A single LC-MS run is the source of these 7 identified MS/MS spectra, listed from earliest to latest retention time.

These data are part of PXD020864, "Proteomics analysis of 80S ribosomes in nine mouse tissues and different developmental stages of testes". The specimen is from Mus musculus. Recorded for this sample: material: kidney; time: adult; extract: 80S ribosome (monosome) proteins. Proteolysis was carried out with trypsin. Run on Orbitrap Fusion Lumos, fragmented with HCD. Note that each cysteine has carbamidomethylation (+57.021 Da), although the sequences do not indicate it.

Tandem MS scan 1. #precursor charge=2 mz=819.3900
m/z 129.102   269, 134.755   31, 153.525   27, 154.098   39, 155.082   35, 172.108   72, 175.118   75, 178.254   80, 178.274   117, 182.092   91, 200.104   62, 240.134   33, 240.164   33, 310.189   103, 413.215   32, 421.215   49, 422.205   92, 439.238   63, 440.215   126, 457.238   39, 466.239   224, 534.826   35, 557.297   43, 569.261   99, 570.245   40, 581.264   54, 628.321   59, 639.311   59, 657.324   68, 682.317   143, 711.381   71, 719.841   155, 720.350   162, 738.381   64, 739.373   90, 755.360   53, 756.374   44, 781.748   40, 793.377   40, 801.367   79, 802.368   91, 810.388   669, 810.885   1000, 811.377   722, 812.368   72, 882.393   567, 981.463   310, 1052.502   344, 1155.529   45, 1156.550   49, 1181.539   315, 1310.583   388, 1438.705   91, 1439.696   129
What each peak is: 172.108 a2, 175.118 y1, 182.092 b2-18, 200.104 b2, 310.189 b3-18, 440.215 b4-17, 457.238 b4, 466.239 y3, 569.261 b5-17, 581.264 y4, 639.311 b6-18, 657.324 b6, 682.317 y5, 719.841 y12^2, 738.381 b7-18, 739.373 b7-17, 755.360 y13^2, 756.374 b7, 810.388 parent-18^2, 810.885 parent-17^2, 882.393 y7, 981.463 y8, 1052.502 y9, 1155.529 b11-17, 1181.539 y10, 1310.583 y11
Peptide: QAKEEAVAETDQYR [0.99]
Modified residues: none; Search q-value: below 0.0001; Neutral mass: 1636.765 Da

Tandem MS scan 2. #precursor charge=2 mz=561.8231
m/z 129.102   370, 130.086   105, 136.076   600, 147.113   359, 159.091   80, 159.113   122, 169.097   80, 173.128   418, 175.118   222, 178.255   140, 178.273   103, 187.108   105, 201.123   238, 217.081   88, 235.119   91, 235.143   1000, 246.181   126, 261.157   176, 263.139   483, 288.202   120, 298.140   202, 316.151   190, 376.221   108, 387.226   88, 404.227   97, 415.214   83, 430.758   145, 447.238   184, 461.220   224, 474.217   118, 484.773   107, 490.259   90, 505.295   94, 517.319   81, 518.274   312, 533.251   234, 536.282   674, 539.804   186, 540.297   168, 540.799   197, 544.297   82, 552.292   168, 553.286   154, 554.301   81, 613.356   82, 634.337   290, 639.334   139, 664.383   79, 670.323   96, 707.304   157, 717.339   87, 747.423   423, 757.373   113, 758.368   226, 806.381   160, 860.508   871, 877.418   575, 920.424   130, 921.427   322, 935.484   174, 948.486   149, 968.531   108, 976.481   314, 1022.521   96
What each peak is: 129.102 y1-18, 130.086 y1-17, 136.076 imm Y, 147.113 y1, 235.143 a2, 263.139 b2, 376.221 b3, 430.758 y7^2, 505.295 y4, 634.337 y5, 747.423 y6, 860.508 y7
Peptide: YVLLEEKTK [0.99]
Modified residues: none; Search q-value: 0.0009; Neutral mass: 1121.632 Da

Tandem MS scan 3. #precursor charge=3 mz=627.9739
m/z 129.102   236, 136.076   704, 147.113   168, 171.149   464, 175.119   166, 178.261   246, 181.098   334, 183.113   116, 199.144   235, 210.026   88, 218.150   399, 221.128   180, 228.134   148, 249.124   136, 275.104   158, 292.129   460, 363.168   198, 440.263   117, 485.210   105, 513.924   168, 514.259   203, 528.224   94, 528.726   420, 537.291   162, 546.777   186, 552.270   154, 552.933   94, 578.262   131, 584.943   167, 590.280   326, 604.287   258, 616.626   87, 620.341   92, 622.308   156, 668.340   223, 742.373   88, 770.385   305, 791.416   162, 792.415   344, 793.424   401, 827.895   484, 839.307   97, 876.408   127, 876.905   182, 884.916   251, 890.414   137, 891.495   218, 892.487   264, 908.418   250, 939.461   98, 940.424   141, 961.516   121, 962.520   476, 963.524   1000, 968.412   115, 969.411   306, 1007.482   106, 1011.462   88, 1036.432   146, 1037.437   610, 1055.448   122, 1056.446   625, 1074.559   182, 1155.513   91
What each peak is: 175.119 y1, 228.134 b2, 513.924 y13^3, 514.259 y13^3 13C, 546.777 y9^2, 552.270 y14^3, 590.280 y15^3, 604.287 y10^2, 622.308 parent-17^3, 668.340 y11^2, 770.385 y13^2, 791.416 y6, 827.895 y14^2, 876.408 y15-17^2, 876.905 y15-17^2 13C, 884.916 y15^2
Peptide: LNDGFKDEATVTEMRR [0.99]
Modified residues: none; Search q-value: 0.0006; Neutral mass: 1880.900 Da

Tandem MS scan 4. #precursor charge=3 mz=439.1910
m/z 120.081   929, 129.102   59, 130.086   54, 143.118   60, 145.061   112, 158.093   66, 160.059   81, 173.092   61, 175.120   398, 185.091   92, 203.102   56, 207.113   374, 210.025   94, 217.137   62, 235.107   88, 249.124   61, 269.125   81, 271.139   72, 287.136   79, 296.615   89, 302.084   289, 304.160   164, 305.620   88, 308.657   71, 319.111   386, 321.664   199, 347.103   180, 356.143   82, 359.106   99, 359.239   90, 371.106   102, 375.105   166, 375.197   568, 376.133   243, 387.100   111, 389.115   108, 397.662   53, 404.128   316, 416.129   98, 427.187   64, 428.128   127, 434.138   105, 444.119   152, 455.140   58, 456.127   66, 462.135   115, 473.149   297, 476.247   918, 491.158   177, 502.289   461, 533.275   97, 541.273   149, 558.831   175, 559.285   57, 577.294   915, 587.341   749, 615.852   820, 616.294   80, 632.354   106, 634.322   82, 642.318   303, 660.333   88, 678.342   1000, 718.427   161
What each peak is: 120.081 imm F, 158.093 y1-17, 175.120 y1, 375.197 y3, 376.133 b4, 476.247 y4
Peptide: AGSCETSFTEAR [0.85]; something unlisted [0.15]
Modified residues: only the fixed ones; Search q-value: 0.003; Neutral mass: 1314.551 Da

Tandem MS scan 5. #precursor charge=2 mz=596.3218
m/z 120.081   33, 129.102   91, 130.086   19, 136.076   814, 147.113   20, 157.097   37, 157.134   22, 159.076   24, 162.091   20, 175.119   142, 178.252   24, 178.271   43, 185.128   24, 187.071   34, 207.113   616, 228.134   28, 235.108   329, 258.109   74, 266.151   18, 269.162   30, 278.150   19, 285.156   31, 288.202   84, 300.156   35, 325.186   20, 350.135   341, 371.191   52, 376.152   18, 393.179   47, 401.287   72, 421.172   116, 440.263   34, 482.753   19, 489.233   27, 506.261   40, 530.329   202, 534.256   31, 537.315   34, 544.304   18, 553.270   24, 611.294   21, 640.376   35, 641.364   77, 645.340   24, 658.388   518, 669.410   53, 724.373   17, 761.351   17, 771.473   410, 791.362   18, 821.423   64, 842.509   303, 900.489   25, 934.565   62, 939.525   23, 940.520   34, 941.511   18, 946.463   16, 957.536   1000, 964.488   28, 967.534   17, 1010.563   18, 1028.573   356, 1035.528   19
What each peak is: 136.076 imm Y, 157.134 internal AL-28, 159.076 internal AD-28, 175.119 y1, 185.128 internal AL, 187.071 internal AD, 207.113 a2, 235.108 b2, 258.109 internal QE, 288.202 y2, 300.156 internal DAL, 350.135 b3, 371.191 internal LQE, 393.179 a4, 401.287 y3, 421.172 b4, 506.261 a5, 530.329 y4, 534.256 b5, 640.376 y5-18, 641.364 y5-17, 658.388 y5, 771.473 y6, 791.362 b7, 842.509 y7, 939.525 y8-18, 957.536 y8, 1010.563 y9-18, 1028.573 y9
Peptide: YADALQEIIR [0.99]
Modified residues: none; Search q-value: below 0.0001; Neutral mass: 1190.629 Da

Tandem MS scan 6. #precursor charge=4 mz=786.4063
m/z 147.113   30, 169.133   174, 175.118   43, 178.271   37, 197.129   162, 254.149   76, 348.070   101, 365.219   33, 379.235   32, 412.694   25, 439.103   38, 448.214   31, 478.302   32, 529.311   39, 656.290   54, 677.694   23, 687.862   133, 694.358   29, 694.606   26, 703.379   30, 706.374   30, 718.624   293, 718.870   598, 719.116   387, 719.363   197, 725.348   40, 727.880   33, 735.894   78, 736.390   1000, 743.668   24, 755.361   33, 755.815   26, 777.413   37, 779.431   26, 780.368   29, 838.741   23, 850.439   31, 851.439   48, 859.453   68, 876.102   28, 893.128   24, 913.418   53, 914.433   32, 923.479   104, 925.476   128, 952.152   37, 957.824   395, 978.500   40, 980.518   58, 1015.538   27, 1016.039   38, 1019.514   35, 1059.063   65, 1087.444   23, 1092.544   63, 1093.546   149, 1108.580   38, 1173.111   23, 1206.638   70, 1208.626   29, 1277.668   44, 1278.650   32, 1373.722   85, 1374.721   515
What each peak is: 147.113 y1, 254.149 b3-18, 706.374 y18^3, 718.624 y26^4, 718.870 y26^4 13C, 719.116 y26^4 13C2, 719.363 y26^4 13C3, 779.431 y13^2, 850.439 y14-18^2, 859.453 y14^2, 893.128 y24^3, 923.479 y15^2, 925.476 y25^3, 957.824 y26^3, 1015.538 y17^2, 1016.039 y17^2 13C, 1059.063 y18^2, 1108.580 y19^2, 1173.111 y20^2, 1208.626 y21^2
Peptide: ASLPPSSSAEVSAIQCNIRKEEEVSNLVK [0.90]
Modified residues: only the fixed ones; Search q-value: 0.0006; Neutral mass: 3141.596 Da
Likely interfering peptide: VPPAINQFTQALDR/2 at m/z 785.42, with 175.118 y1, 197.129 b2, 365.219 b4, 478.302 b5, 703.379 y6, 978.500 y8, 1092.544 y9, 1373.722 y12

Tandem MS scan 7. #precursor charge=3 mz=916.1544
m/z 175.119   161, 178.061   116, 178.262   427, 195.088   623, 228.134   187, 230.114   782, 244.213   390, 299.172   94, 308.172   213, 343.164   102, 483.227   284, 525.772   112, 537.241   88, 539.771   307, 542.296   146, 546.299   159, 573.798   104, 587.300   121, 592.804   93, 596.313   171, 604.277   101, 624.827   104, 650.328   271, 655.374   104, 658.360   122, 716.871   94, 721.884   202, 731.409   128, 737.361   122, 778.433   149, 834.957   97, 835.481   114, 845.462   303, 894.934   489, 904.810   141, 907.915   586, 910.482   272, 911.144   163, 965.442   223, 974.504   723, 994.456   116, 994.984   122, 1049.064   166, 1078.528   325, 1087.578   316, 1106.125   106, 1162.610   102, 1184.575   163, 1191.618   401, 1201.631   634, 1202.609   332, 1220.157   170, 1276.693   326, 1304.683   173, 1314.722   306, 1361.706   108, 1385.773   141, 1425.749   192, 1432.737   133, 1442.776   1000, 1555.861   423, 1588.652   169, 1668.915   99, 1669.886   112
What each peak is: 175.119 y1, 195.088 b2, 228.134 internal NI, 299.172 internal AIN, 308.172 b3, 343.164 internal LDN, 483.227 b9^2, 537.241 b5, 539.771 b10^2, 546.299 y5, 587.300 b11-18^2, 592.804 y11-17^2, 596.313 b11^2, 650.328 b6, 716.871 b14^2, 721.884 y14^2, 731.409 y7, 737.361 b7, 778.433 y15^2, 834.957 y16^2, 845.462 y8, 910.482 parent-17^3, 965.442 b9, 974.504 y9, 1049.064 y20^2, 1078.528 b10, 1087.578 y10, 1191.618 b11, 1201.631 y11, 1220.157 y23^2, 1276.693 y24^2, 1304.683 b12, 1314.722 y12, 1361.706 b13, 1385.773 y13, 1425.749 y14-17, 1432.737 b14, 1442.776 y14, 1555.861 y15, 1668.915 y16
Peptide: GHLDNISNNLLIGAINIENGKANSVR [0.99]
Modified residues: none; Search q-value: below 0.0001; Neutral mass: 2745.441 Da